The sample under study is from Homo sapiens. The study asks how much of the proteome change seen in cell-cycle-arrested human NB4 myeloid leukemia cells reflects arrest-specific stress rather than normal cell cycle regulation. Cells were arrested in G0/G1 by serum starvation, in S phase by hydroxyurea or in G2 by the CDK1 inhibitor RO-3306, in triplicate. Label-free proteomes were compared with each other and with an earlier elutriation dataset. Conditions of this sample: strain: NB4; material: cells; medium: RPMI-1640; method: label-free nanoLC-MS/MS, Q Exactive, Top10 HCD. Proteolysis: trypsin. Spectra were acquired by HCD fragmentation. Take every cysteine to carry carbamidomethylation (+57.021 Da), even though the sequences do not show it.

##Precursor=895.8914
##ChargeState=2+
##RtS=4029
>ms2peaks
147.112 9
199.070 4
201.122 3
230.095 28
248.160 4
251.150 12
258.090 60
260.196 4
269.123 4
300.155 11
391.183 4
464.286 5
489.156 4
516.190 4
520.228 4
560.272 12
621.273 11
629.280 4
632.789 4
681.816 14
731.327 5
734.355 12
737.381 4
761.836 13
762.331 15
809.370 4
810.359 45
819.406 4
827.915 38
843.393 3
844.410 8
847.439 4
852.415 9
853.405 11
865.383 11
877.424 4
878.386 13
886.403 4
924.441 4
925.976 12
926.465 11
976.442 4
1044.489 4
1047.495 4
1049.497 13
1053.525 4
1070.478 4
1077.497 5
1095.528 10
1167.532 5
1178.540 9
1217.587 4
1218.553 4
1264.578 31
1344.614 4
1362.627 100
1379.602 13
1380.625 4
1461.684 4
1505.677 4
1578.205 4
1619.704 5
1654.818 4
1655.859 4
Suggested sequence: (+43.01)-QPCPSESDIITEEDK - confident
Modifications: carbamylation on the N-terminus
Chemical formula: C72H115N19O32S
Theoretical neutral mass: 1789.7676 Da
Precursor error: +0.3 ppm
Intensity explained: 38%
Backbone bonds with an ion: 11 of 14
Precursor neutral mass: 1789.768 Da
Labelled peaks: 1362.627 (y12), 810.359 (y14^2), 681.816 (y12^2), 1049.497 (y9), 761.836 (y13^2), 734.355 (y6), 621.273 (y5), 1178.540 (y10), 147.112 (y1), 1619.704 (y14), 391.183 (y3), 520.228 (y4), 1344.614 (y12-18), 269.123 (b2), 516.190 (internal PSESD), 847.439 (y7), 629.280 (internal PSESDI)